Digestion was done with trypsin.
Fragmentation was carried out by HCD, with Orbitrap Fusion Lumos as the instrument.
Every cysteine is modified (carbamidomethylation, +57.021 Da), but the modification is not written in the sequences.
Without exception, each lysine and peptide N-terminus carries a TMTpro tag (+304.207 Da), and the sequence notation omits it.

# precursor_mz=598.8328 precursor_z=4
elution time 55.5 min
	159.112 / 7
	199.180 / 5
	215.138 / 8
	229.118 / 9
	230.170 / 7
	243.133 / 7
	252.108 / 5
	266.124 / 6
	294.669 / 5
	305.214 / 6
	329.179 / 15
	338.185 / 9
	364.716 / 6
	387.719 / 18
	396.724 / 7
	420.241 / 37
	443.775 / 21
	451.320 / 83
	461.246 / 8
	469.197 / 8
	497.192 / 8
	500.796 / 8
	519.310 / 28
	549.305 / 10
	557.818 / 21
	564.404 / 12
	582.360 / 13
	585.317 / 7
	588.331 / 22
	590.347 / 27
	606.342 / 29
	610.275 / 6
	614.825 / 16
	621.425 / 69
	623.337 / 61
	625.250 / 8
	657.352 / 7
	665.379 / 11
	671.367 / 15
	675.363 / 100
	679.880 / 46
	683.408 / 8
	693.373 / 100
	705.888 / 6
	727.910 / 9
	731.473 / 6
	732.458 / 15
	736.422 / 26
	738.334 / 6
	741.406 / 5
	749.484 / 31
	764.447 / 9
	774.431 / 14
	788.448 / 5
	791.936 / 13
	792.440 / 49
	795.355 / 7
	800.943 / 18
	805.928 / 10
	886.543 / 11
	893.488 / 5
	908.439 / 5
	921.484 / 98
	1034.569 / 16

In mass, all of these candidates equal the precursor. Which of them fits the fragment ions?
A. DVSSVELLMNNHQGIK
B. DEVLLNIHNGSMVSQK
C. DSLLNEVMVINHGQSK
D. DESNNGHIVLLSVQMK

The answer is A.

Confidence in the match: very strong
Interpreted peaks: [(215.138, "internal-EL-CO"), (229.118, "internal-VE"), (243.133, "internal-EL"), (252.108, "internal-NH"), (266.124, "internal-HQ"), (305.214, "cleaved tag"), (420.241, "b1"), (443.775, "y5++"), (451.320, "y1"), (497.192, "internal-MNNH"), (500.796, "y6++"), (519.310, "b2"), (549.305, "y7-NH3++"), (557.818, "y7++"), (564.404, "y2"), (588.331, "b3-H2O"), (606.342, "b3"), (614.825, "y8-NH3++"), (621.425, "y3"), (623.337, "y8++"), (665.379, "a4"), (671.367, "y9-NH3++"), (675.363, "b4-H2O"), (679.880, "y9++"), (693.373, "b4"), (727.910, "y10-NH3++"), (731.473, "y4-H2O"), (732.458, "y4-NH3"), (736.422, "y10++"), (749.484, "y4"), (764.447, "a5"), (774.431, "b5-H2O"), (791.936, "y11-H2O++"), (792.440, "b5"), (800.943, "y11++"), (886.543, "y5"), (893.488, "a6"), (921.484, "b6"), (1034.569, "b7")]